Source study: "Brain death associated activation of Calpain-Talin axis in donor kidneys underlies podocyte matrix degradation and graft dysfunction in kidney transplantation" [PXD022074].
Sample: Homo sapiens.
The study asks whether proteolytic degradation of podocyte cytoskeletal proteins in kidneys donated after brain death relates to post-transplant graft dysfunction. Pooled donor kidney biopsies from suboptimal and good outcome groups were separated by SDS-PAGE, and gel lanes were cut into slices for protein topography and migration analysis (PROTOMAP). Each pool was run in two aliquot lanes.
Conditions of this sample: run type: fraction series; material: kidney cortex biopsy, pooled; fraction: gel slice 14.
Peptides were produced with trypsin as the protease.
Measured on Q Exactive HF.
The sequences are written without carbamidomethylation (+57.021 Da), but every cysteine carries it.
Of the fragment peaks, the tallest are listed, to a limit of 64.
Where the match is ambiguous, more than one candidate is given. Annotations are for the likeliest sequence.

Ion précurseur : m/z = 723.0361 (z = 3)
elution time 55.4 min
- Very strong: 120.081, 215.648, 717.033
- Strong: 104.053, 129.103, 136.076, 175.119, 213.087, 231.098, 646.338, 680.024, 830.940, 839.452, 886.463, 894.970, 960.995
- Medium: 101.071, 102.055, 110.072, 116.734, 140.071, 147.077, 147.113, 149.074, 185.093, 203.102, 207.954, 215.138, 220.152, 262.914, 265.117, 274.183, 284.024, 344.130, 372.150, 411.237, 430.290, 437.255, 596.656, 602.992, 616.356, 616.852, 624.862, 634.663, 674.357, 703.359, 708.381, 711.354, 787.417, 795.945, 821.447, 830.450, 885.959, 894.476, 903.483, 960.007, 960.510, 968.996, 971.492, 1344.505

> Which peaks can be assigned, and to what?
| m/z | ion |
|---|---|
| 717.033 | parent-H2O^3 |
| 215.648 | y3^2 |
| 830.940 | y14-NH3^2 |
| 136.076 | Y immonium |
| 213.087 | b2-H2O |
| 680.024 | y17^3 |
| 104.053 | M immonium |
| 894.970 | y15-NH3^2 |
| 175.119 | y1 |
| 646.338 | y16^3 |
| 839.452 | y14^2 |
| 231.098 | b2 |
| 960.510 | y16-NH3^2 |
| 624.862 | y10^2 |
| 430.290 | y3 |
| 787.417 | y13-NH3^2 |
| 830.450 | y14-H2O^2 |
| 411.237 | y6^2 |
| 101.071 | Q immonium |
| 894.476 | y15-H2O^2 |
| 968.996 | y16^2 |
| 903.483 | y15^2 |
| 203.102 | a2 |
| 102.055 | a1 |
| 960.007 | y16-H2O^2 |
| 795.945 | y13^2 |
| 616.852 | y10-NH3^2 M+1 |
| 344.130 | b3-H2O |
| 821.447 | y6 |
| 274.183 | y2 |
| 616.356 | y10-NH3^2 |

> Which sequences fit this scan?
ETMQSLNDRLASYLDRVR, 0.99